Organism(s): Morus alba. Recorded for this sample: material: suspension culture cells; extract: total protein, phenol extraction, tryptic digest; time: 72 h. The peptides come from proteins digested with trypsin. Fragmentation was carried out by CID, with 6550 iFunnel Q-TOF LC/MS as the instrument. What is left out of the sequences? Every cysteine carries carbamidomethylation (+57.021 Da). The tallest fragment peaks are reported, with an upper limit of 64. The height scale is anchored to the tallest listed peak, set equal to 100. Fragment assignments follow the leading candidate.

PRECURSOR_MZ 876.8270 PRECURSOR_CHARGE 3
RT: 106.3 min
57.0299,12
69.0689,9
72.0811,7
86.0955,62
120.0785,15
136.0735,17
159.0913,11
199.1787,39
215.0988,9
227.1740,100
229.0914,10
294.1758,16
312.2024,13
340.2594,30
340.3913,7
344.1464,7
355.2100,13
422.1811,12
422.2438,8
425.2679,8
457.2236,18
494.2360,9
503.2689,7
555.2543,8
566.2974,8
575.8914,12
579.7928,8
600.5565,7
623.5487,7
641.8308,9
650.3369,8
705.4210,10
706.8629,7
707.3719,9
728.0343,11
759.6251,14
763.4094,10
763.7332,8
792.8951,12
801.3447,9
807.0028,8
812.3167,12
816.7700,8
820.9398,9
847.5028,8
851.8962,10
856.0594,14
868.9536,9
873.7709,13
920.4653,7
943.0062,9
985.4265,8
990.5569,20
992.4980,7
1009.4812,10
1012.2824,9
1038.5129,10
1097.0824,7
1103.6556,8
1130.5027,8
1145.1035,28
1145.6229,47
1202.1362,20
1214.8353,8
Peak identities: y2 +FK at 294.1758; y3 +Q at 422.2438; y6 +GLL at 705.4210; y21++ at 1145.1035; y21+++ at 763.7332; b2 +LI at 227.1740; b3 +I at 340.2594; b9 at 990.5569; b10 +L at 1103.6556; b14++ at 763.4094; a2 at 199.1787; L/I immonium at 86.0955; F immonium at 120.0785; Y immonium at 136.0735
Proposed peptide: LIIPIESSHLTASYLGDLGLLQFK 90%
Mods: none
Calculated mass: 2627.4574 Da
Bond coverage: 8 of 23
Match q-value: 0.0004
From protein: V-type proton ATPase subunit a (L484_026914, W9R0X8)
Protein positions: 21-44
Measured neutral mass: 2627.459 Da